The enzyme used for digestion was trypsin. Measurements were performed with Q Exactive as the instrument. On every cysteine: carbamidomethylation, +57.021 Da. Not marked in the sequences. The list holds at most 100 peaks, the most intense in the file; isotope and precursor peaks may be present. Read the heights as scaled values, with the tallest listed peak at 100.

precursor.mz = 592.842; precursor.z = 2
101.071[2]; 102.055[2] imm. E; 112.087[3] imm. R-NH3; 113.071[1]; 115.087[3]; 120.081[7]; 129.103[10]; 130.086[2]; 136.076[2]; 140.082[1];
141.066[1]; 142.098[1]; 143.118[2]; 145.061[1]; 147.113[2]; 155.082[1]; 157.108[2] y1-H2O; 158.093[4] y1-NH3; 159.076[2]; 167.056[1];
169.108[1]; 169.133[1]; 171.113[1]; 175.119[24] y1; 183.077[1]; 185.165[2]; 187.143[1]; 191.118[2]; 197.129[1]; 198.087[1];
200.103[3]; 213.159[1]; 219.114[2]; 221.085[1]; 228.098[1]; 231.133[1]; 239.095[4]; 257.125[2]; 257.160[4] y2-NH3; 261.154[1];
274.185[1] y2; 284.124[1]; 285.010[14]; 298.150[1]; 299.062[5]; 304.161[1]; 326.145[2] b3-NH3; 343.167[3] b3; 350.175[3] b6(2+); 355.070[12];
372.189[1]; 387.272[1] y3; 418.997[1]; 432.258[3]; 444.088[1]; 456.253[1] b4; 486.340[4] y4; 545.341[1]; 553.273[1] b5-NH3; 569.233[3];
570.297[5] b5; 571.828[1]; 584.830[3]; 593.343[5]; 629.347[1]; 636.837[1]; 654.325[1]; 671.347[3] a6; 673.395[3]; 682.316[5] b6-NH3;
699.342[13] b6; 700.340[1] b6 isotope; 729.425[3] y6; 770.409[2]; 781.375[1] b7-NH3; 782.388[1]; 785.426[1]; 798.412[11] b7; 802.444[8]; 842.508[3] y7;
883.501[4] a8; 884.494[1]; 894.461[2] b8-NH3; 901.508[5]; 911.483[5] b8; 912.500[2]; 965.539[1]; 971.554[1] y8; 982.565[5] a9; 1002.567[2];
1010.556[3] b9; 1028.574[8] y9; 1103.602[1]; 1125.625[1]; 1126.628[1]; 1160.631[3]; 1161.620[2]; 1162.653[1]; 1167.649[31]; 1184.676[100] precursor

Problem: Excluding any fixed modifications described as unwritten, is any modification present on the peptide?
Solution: Modifications to report: none.

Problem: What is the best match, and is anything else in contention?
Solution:
  RGEINEVLVR (99%)
Further peaks fit a co-eluting peptide: SGTGLAQGTTVEQLKER, 3+, precursor 592.32. Ions: 145.061 b2 | 304.161 y2 | 432.258 y3 | 545.341 y4 | 673.395 y5 | 802.444 y6 | 901.508 y7 | 1103.602 y9 | 1160.631 y10